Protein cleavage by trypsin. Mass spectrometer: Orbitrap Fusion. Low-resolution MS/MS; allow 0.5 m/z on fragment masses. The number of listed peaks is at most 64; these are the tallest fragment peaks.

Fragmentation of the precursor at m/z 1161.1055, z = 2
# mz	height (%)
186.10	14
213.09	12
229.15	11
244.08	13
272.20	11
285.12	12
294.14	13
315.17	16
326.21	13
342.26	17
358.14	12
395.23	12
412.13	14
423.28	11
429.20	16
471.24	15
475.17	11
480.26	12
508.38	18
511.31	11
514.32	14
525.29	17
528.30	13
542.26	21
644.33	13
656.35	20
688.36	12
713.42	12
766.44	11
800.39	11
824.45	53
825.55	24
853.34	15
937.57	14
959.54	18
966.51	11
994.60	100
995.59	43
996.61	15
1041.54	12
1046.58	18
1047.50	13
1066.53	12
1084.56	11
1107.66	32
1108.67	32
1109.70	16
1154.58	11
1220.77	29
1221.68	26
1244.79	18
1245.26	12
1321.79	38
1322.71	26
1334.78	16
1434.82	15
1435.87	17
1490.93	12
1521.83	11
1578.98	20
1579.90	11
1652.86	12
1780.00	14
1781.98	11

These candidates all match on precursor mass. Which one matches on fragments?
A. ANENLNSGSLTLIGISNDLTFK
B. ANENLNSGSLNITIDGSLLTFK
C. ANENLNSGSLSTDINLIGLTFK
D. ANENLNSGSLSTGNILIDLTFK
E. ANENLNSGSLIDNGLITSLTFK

ANENLNSGSLTLIGISNDLTFK, candidate A. Matched b and y ions by option: 19 for A, 14 for B, 14 for C, 15 for D and 14 for E.

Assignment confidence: firm, 99%
Fragment annotation: b2 (186.10), y2 (294.14), b3 (315.17), y3 (395.23), b4-17 (412.13), b4 (429.20), y4 (508.38), a5 (514.32), b5-17 (525.29), b5 (542.26), b6 (656.35), b8 (800.39), y7 (824.45), y7 13C (825.55), y8 (937.57), y9 (994.60), y9 13C (995.59), b11-17 (1084.56), y10 (1107.66), y11 (1220.77), y11 13C (1221.68), y12 (1321.79), y12 13C (1322.71), y13 (1434.82), y14 (1521.83), y15 (1578.98), y15 13C (1579.90), y17 (1780.00)